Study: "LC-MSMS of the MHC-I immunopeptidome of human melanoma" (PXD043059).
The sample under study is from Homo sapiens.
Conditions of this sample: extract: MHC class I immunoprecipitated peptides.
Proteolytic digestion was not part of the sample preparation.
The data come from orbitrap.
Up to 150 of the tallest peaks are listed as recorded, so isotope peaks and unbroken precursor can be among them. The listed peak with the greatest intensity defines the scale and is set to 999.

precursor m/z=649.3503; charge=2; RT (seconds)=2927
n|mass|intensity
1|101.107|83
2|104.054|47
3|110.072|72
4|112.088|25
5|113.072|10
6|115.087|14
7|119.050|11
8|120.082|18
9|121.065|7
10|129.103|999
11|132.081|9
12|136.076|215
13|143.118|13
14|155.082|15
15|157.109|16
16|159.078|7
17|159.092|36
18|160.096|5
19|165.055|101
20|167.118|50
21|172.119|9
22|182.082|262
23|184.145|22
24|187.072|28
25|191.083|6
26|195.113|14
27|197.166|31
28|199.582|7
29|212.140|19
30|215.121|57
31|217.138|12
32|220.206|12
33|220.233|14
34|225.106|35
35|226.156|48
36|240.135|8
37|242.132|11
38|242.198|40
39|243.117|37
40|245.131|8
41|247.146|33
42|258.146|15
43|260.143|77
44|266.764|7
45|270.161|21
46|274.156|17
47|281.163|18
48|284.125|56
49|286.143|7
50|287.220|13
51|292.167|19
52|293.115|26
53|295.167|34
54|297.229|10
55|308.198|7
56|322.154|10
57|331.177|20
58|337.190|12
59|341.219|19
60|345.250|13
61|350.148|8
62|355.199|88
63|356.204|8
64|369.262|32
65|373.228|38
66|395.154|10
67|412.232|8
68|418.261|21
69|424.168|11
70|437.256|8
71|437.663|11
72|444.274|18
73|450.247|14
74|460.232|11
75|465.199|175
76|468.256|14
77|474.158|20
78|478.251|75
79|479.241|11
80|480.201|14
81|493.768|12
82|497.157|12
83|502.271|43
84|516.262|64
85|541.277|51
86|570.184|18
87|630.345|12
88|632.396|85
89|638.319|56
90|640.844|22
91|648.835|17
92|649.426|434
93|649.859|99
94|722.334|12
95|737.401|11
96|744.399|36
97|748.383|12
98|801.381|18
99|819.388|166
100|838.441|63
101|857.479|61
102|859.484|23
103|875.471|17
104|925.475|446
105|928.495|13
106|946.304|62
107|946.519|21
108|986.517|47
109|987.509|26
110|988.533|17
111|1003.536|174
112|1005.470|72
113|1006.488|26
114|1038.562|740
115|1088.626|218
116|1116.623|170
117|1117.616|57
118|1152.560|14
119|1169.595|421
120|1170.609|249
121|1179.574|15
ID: KMISTRAASGLY
Probability: 99%
Modifications: none | Calculated monoisotopic mass: 1296.6860 Da | Mass error: +0.0 ppm | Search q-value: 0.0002 | Species: Homo sapiens | Residues whose order the peaks leave open: R6-A8
Peak labels:
101.107: a1
104.054: M immonium
112.088: R-NH3 immonium
136.076: Y immonium
159.078: int AS
182.082: y1
217.138: int MI-CO
240.135: int SGL-H2O
242.132: b2-H2O
243.117: b2-NH3
245.131: int MI
258.146: int SGL
260.143: b2
295.167: y2
373.228: b3
502.271: b10++
640.844: prec-NH3++
737.401: y7
838.441: y8
859.484: b8
925.475: y9
928.495: b9-H2O
946.519: b9
986.517: b10-NH3
1003.536: b10
1038.562: y10
1088.626: a11
1116.623: b11
1152.560: y11-NH3
1169.595: y11